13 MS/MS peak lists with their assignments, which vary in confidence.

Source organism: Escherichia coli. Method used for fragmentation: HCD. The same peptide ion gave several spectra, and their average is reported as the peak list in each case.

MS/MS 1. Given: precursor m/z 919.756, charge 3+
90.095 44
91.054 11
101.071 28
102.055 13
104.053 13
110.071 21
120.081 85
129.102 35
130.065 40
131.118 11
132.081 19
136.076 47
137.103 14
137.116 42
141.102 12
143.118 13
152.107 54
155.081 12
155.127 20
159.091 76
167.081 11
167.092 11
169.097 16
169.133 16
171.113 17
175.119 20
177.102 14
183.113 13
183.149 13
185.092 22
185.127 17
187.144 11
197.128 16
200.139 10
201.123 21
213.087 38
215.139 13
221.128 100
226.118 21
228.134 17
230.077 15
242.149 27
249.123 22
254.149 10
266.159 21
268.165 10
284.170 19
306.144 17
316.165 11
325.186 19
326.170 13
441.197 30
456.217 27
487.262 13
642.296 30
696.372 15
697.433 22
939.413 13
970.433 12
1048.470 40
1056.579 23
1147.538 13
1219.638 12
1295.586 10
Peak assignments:
102.055  immonium E
120.081  immonium F
137.116  y1-H2O
155.127  y1
159.091  immonium W
221.128  a2
249.123  b2
266.159  y2-H2O
284.170  y2
306.144  b3
326.170  int(PDL)
441.197  int(PDLD)
456.217  y4
642.296  y5
970.433  y8
1048.470  b10
1147.538  b11
1295.586  y11
Call: TFGFGAGR[Label:13C(6)15N(4)]EDVWEPDLDVNWGDEK[Label:13C(6)15N(2)]
How sure: 90%
Other contenders: -
Backbone bonds with an ion: 10 of 23
Protein's organism: Escherichia coli

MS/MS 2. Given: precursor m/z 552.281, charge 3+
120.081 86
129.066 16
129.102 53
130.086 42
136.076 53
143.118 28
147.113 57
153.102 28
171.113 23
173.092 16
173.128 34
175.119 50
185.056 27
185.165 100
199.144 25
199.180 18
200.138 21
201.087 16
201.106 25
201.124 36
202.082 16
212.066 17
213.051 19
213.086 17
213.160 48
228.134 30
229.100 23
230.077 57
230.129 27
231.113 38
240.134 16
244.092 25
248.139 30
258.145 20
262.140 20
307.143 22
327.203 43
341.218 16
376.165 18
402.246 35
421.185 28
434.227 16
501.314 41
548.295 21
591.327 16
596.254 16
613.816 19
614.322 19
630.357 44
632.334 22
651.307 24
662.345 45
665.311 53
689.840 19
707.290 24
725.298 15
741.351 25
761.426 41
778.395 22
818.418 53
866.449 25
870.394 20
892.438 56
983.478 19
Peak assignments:
129.102  y1-H2O
130.086  y1-NH3
147.113  y1
173.128  a2
201.106  y4-NH3^2
201.124  b2
240.134  b3-H2O
258.145  b3
262.140  y2
741.351  y7
870.394  y8
983.478  y9
Call: ISGLETALEGHEVGDK
How sure: 90%
Other contenders: -
Backbone bonds with an ion: 7 of 15
Protein's organism: Escherichia coli

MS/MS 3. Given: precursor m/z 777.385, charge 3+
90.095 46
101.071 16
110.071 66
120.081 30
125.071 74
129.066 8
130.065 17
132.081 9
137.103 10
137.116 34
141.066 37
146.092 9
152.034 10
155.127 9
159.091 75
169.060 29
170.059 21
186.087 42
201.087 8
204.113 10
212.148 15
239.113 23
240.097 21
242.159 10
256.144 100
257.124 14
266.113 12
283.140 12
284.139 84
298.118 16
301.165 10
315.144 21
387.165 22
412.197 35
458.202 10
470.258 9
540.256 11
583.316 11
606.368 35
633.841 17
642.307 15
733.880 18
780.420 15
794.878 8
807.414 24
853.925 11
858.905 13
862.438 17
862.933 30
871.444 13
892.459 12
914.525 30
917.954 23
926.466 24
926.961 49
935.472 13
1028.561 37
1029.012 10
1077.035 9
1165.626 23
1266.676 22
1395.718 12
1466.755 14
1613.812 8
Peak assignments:
101.071  immonium Q
110.071  immonium H
120.081  immonium F
159.091  immonium W
169.060  b2-NH3
186.087  b2
266.113  b3-NH3
283.140  b3
794.878  y14-NH3^2
858.905  y15-NH3^2
Call: ANPWQQFAETHNK[Label:13C(6)15N(2)]GDR[Label:13C(6)15N(4)]VEGK
How sure: 60%
Other contenders: -

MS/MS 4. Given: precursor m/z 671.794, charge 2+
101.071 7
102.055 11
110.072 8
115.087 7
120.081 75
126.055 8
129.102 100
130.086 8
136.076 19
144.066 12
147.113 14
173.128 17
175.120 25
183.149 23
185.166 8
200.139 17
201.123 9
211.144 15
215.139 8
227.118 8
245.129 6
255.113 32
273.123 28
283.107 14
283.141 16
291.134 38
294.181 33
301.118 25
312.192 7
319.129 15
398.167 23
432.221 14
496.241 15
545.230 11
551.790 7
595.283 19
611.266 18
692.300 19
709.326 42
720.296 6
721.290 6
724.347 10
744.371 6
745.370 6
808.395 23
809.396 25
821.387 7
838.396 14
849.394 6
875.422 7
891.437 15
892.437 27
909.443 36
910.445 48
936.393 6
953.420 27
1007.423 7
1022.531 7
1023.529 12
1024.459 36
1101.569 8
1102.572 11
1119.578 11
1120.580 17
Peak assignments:
102.055  immonium E
120.081  immonium F
129.102  y1-H2O
130.086  y1-NH3
144.066  a1
147.113  y1
291.134  a2
294.181  y2
301.118  b2-H2O
319.129  b2
496.241  y4
611.266  y5
724.347  y6
838.396  y7
936.393  y8-NH3
953.420  y8
1007.423  y9-NH3
1024.459  y9
Call: [Acetyl]-EFADNLDSDFK
How sure: 99%
Other contenders: -
Backbone bonds with an ion: 8 of 10
Protein's organism: Escherichia coli

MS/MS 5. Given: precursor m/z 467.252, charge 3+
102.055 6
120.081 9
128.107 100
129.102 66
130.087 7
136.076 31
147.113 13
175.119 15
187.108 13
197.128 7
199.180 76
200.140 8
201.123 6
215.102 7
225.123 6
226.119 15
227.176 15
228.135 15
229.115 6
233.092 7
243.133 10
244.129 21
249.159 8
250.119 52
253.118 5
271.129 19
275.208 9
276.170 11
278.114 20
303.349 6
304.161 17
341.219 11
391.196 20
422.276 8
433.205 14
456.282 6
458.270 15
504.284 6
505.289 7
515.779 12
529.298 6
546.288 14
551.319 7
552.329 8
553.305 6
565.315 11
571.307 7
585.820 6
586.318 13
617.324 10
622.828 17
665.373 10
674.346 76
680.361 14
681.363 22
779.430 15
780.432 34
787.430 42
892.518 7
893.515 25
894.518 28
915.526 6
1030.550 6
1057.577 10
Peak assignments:
102.055  immonium E
128.107  a1
175.119  y1
243.133  a2
253.118  b2-H2O
271.129  b2
304.161  y2
433.205  y3
456.282  int(VDKL)
458.270  y8^2
515.779  y9^2
546.288  y4
565.315  y10^2
617.324  y5
622.828  y11^2
674.346  y6
787.430  y7
915.526  y8
1030.550  y9
Call: [Acetyl]-LDVDKLGALEER
How sure: 99%
Other contenders: -
Backbone bonds with an ion: 11 of 11
Protein's organism: Escherichia coli

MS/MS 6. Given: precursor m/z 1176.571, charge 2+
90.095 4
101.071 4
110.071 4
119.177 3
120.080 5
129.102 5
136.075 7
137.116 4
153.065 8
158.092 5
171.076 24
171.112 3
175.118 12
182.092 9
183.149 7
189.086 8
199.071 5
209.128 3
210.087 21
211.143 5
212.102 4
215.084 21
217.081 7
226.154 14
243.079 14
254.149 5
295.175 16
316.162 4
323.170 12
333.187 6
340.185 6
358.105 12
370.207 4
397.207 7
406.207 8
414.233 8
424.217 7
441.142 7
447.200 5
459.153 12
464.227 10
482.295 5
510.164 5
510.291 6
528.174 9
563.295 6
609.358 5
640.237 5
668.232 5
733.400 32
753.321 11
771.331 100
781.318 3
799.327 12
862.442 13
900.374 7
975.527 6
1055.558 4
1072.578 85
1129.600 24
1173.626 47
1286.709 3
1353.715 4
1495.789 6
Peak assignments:
158.092  y1-NH3
175.118  y1
316.162  y3-NH3
333.187  y3
340.185  int(PLE)
397.207  int(PLEG)
447.200  y4-NH3
464.227  y4
510.291  int(PLEGL)
563.295  y5
609.358  int(PLEGLV)
733.400  y7
862.442  y8
975.527  y9
1055.558  y10-NH3
1072.578  y10
1173.626  y11
1286.709  y12
Call: NGKC[Carbamidomethyl]VDTSM[Oxidation]GLTPLEGLVMGTR
How sure: 90%
Other contenders: -
Backbone bonds with an ion: 10 of 21
Protein's organism: Escherichia coli

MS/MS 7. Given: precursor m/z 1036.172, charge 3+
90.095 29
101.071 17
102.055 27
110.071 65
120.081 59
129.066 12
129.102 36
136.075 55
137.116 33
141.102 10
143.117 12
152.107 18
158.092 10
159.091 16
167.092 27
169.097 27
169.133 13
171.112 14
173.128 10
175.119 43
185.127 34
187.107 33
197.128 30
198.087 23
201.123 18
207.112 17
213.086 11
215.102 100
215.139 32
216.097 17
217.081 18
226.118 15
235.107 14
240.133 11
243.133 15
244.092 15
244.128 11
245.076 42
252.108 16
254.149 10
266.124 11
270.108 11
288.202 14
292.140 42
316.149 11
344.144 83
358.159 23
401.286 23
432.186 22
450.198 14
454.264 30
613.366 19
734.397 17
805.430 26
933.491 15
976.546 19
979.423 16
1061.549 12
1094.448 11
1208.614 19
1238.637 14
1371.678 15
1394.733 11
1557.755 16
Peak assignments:
101.071  immonium Q
102.055  immonium E
110.071  immonium H
120.081  immonium F
136.075  immonium Y
158.092  y1-NH3
159.091  immonium W
175.119  y1
187.107  a2
215.102  b2
316.149  a3
344.144  b3
358.159  int(DEI)
734.397  y7
805.430  y8
933.491  y9
1061.549  y10
1208.614  y11
1371.678  y12
1557.755  y13
Call: VDEIATDVDK[Carbamidomethyl]TPHAWYFQQAGNGIFAR
How sure: 40%
Other contenders: VDEIATDVDKTPH[Carbamidomethyl]AWYFQQAGNGIFAR, probability 30%; VDEIATD[Carbamidomethyl]VDKTPHAWYFQQAGNGIFAR, probability 10%; VDEIATDVD[Carbamidomethyl]KTPHAWYFQQAGNGIFAR, probability 10%
These differ only in where the modification sits.
Protein's organism: Escherichia coli

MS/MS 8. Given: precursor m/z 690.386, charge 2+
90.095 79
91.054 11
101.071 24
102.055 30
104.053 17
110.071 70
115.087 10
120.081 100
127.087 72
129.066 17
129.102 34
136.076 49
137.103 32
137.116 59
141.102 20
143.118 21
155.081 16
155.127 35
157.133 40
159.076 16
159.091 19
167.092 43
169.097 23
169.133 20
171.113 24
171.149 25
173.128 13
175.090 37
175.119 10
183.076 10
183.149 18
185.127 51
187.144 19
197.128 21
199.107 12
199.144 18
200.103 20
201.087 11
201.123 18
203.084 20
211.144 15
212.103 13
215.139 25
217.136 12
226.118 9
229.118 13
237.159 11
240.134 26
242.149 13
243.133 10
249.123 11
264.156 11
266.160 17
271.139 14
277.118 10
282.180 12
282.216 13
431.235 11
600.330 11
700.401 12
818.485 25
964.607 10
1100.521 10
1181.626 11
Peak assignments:
102.055  immonium E
120.081  immonium F
171.149  a2
185.127  y1
199.144  b2
242.149  y2
818.485  y7
1181.626  y10
Call: VVESFPTK[Label:13C(6)15N(2)]IEGR[Label:13C(6)15N(4)]
How sure: 90%
Other contenders: -
Backbone bonds with an ion: 4 of 11
Protein's organism: Escherichia coli

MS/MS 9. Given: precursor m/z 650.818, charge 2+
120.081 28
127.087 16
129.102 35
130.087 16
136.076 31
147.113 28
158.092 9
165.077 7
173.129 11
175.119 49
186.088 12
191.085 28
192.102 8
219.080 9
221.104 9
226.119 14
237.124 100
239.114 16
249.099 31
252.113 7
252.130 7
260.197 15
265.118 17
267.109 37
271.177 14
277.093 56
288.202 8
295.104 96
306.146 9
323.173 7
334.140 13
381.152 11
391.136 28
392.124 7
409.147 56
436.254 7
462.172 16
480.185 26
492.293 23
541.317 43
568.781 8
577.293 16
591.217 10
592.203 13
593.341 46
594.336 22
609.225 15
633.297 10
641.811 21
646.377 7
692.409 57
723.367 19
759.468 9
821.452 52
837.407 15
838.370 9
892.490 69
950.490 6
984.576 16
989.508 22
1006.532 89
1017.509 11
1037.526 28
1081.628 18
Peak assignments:
120.081  immonium F
158.092  y1-NH3
175.119  y1
186.088  int(NA)
252.113  int(HN)
267.109  a2
271.177  y2-NH3
277.093  b2-H2O
288.202  y2
295.104  b2
306.146  int(TGF)
381.152  a3
391.136  b3-H2O
392.124  b3-NH3
409.147  b3
462.172  b4-H2O
480.185  b4
492.293  y4
591.217  b5-H2O
592.203  b5-NH3
593.341  y5
594.336  y5+i
609.225  b5
641.811  precursor-H2O^2
692.409  y6
821.452  y7
892.490  y8
989.508  y9-NH3
1006.532  y9
Call: [Formyl]-EHNAEVTGFIR
How sure: 99%
Other contenders: -
Backbone bonds with an ion: 8 of 10
Protein's organism: Escherichia coli

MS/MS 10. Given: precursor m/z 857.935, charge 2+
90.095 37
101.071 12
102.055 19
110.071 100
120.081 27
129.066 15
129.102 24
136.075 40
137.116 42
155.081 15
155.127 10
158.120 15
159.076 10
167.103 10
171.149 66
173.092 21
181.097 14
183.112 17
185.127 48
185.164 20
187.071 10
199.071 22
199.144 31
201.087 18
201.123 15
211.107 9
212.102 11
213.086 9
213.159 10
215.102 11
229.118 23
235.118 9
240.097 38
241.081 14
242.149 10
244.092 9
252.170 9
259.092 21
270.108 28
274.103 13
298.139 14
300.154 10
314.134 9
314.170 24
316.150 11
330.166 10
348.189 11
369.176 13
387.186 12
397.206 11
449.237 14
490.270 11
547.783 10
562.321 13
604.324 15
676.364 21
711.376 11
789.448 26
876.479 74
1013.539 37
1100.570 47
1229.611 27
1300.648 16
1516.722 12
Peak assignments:
102.055  immonium E
110.071  immonium H
136.075  immonium Y
155.081  int(TA-H2O)
171.149  a2
173.092  int(TA)
183.112  int(SL-H2O)
185.127  y1
199.144  b2
201.087  int(AE)
201.123  int(SL)
215.102  int(VD)
298.139  int(VDT-H2O)
314.170  b3
316.150  int(VDT)
348.189  y2
387.186  int(VDTA)
397.206  b4-H2O
449.237  y3
562.321  y4
676.364  y5
789.448  y6
876.479  y7
1013.539  y8
1100.570  y9
1229.611  y10
1300.648  y11
1516.722  y13
Call: VVDTAESHSLNLTYR[Label:13C(6)15N(4)]
How sure: 99%
Other contenders: -
Backbone bonds with an ion: 13 of 14
Protein's organism: Escherichia coli

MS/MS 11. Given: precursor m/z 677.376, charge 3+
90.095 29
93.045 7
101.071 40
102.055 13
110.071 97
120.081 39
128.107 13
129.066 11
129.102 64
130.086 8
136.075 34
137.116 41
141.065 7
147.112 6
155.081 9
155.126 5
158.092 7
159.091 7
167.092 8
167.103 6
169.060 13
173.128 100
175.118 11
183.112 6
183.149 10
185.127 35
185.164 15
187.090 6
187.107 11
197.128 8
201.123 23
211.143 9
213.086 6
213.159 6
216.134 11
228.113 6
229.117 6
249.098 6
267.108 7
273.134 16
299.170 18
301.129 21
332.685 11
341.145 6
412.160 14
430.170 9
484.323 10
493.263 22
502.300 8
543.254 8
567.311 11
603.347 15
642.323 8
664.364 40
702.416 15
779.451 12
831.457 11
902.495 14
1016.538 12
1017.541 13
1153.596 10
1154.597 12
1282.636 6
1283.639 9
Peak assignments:
101.071  immonium Q
102.055  immonium E
110.071  immonium H
120.081  immonium F
173.128  a2
183.112  b2-H2O
185.127  y1
201.123  b2
299.170  int(GQL)
502.300  y4
603.347  y5
702.416  y6
831.457  y7
902.495  y8
1016.538  y9
1017.541  y9+i
1153.596  y10
1154.597  y10+i
1282.636  y11
1283.639  y11+i
Call: TVGQLLK[Label:13C(6)15N(2)]EHNAEVTGFIR[Label:13C(6)15N(4)]
How sure: 99%
Other contenders: -
Backbone bonds with an ion: 10 of 17
Protein's organism: Escherichia coli

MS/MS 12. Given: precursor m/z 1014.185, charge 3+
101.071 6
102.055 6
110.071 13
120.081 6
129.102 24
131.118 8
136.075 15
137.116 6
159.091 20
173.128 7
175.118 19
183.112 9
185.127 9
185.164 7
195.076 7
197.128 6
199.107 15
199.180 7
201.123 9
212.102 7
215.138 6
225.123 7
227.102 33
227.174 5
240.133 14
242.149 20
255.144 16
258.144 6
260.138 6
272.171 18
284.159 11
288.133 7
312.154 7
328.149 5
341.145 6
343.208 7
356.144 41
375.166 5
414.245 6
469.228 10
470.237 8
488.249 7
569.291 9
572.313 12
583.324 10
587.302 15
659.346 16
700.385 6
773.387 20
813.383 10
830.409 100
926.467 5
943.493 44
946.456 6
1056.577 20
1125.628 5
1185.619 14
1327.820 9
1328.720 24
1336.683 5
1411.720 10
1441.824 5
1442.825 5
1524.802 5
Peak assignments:
102.055  immonium E
159.091  immonium W
173.128  a2
175.118  y1
183.112  b2-H2O
199.107  int(PE-CO)
199.180  int(LL-CO)
201.123  b2
212.102  int(NP)
227.102  int(PE)
227.174  int(LL)
240.133  int(AAP)
255.144  y2-NH3
260.138  int(TW-CO)
272.171  y2
284.159  b3-H2O
288.133  int(TW)
341.145  int(NPE)
343.208  y3
356.144  int(PEE)
375.166  int(STW)
414.245  y4
469.228  int(PEEL)
470.237  b4-H2O
488.249  b4
572.313  y6
583.324  b5-H2O
659.346  y7
773.387  y8
813.383  y9-NH3
830.409  y9
926.467  y10-NH3
943.493  y10
1056.577  y11
1185.619  y12
1411.720  y14
Call: ISTWLELM[Carbamidomethyl]KADGINPEELLGNSSAAAPR
How sure: 45%
Other contenders: ISTWLELMK[Carbamidomethyl]ADGINPEELLGNSSAAAPR, probability 35%; ISTWLELMKAD[Carbamidomethyl]GINPEELLGNSSAAAPR, probability 10%; ISTWLE[Carbamidomethyl]LMKADGINPEELLGNSSAAAPR, probability 5%
These differ only in where the modification sits.
Protein's organism: Escherichia coli

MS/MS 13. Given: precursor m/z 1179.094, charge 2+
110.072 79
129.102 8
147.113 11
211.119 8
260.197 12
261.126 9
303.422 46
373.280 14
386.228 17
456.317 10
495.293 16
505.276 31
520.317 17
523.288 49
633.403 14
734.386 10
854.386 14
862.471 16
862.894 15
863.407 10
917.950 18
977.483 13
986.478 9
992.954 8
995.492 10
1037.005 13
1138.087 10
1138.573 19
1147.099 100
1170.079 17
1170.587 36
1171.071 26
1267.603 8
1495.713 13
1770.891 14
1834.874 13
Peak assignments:
110.072  immonium H
129.102  y1-H2O
147.113  y1
260.197  y2
261.126  int(IM[Oxidation])
373.280  y3
386.228  b3
456.317  y4-CH4SO
495.293  a4
505.276  b4-H2O
520.317  y4
523.288  b4
633.403  y5
734.386  b6
854.386  b15-NH3^2
862.471  y7
862.894  b15^2
863.407  b15^2+i
917.950  y16^2
977.483  y8
986.478  y17^2
992.954  b17^2
995.492  b8
1037.005  y18^2
1147.099  precursor-CH4SO^2
1170.079  precursor-H2O^2
1170.587  precursor-NH3^2
1171.071  precursor-NH3^2+i
1267.603  b11
1495.713  b13
1770.891  y16-CH4SO
1834.874  y16
Call: [Carboxymethyl]-IITHPNFNGNTLDNDIM[Oxidation]LIK
How sure: 99%
Other contenders: -
Backbone bonds with an ion: 13 of 19